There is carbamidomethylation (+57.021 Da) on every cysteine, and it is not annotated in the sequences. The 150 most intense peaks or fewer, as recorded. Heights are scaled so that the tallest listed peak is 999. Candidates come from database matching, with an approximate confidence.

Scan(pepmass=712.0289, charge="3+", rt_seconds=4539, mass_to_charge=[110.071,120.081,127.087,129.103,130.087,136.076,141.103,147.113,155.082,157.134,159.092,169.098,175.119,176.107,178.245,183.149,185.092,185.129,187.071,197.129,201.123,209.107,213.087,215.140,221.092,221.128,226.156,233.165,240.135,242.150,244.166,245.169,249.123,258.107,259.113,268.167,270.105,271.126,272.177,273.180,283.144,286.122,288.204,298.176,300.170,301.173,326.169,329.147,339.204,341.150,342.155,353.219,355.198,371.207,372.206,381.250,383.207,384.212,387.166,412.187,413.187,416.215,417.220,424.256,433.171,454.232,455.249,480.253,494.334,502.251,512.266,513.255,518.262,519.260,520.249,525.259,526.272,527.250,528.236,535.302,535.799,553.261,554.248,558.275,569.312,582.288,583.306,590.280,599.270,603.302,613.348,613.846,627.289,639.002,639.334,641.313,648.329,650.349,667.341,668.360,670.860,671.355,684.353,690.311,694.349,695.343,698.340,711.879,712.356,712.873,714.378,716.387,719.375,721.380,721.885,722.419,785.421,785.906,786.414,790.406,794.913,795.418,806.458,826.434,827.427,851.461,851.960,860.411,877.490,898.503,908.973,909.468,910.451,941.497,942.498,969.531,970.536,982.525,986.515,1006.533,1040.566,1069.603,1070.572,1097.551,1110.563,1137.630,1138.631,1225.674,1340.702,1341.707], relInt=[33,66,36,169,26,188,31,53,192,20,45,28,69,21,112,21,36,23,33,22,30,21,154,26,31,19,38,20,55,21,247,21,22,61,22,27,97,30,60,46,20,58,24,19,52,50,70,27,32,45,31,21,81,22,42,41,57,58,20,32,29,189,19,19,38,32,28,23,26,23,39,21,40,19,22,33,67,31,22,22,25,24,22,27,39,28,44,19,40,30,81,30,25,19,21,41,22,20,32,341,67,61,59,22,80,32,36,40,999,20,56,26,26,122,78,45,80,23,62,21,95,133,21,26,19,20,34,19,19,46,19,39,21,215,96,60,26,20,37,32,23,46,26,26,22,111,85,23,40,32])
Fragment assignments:
- Imm-F, 120.08
- y(1)-H2O+, 129.10
- y(1)-NH3+, 130.09
- Imm-Y, 136.08
- y(1)+, 147.11
- b(2)+, 221.09
- y(2)-H2O+, 226.16
- y(2)+, 244.17
- y(2)+ 13C, 245.17
- internal PDI, 326.17
- internal PQL, 339.20
- y(3)-H2O+, 355.20
- b(4)+, 433.17
- y(4)+, 502.25
- b(5)-H2O+, 528.24
- y(9)++, 535.30
- y(9)++ 13C, 535.80
- y(5)+, 603.30
- y(11)++, 613.35
- y(11)++ 13C, 613.85
- y(12)++, 670.86
- y(12)++ 13C, 671.36
- internal PQLTEE, 698.34
- y(6)+, 716.39
- y(13)++, 721.38
- y(13)++ 13C, 721.89
- y(14)-H2O++, 785.91
- y(14)-NH3++, 786.41
- y(14)++, 794.91
- y(14)++ 13C, 795.42
- y(7)-H2O+, 826.43
- y(7)-NH3+, 827.43
- y(15)++, 851.46
- y(15)++ 13C, 851.96
- y(16)++, 908.97
- y(16)++ 13C, 909.47
- y(8)+, 941.50
- y(8)+ 13C, 942.50
- y(9)+, 1069.60
- y(11)+, 1225.67
- y(12)+, 1340.70
- y(12)+ 13C, 1341.71
Candidate: YGPDIFTDGVKPQLTEEPK (very high, 99%)
Mods: none
Chemical formula: C97H148N22O32
Matched intensity: 32%
Backbone bonds with an ion: 14 of 18
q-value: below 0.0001
Organism: Moorella thermoacetica
Measured neutral mass: 2133.065 Da
Residues the ladder does not order: Y1-G2, G9-V10, P12-Q13

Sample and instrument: Taxonomy: Moorella thermoacetica ATCC 39073. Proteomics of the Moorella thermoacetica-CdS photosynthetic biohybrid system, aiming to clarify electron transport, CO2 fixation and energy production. Recorded for this sample: strain: ATCC 39073. Proteins were cut into peptides with trypsin. Data were collected with HCD fragmentation on Orbitrap Fusion Lumos.